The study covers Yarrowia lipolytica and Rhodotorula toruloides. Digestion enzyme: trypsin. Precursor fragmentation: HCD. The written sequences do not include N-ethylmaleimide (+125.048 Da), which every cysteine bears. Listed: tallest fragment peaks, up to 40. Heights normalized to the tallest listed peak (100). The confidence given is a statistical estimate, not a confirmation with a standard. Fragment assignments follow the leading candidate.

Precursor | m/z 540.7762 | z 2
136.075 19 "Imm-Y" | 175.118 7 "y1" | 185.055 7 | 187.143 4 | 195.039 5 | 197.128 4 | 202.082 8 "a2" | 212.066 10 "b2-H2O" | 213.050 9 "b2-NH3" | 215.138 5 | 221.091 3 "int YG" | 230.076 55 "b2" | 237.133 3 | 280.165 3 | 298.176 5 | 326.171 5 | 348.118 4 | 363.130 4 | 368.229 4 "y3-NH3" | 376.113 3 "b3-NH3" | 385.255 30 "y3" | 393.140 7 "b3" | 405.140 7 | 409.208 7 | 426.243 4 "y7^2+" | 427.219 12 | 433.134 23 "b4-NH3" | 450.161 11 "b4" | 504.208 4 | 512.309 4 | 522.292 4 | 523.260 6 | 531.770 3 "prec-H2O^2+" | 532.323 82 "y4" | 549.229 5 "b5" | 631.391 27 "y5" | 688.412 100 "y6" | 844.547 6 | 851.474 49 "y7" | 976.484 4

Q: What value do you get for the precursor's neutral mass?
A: 1079.538 Da, obtained as 2 × (m/z − 1.00728).

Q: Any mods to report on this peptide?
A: None to report.

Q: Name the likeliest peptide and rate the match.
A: DNYGVFPLR (confidence 0.99)

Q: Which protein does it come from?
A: DNA topoisomerase 2 (FGENESH: predicted gene_6.11, A0A0K3CE66, Rhodotorula toruloides), residues 625 to 633 (other genes whose proteins hold it: 3).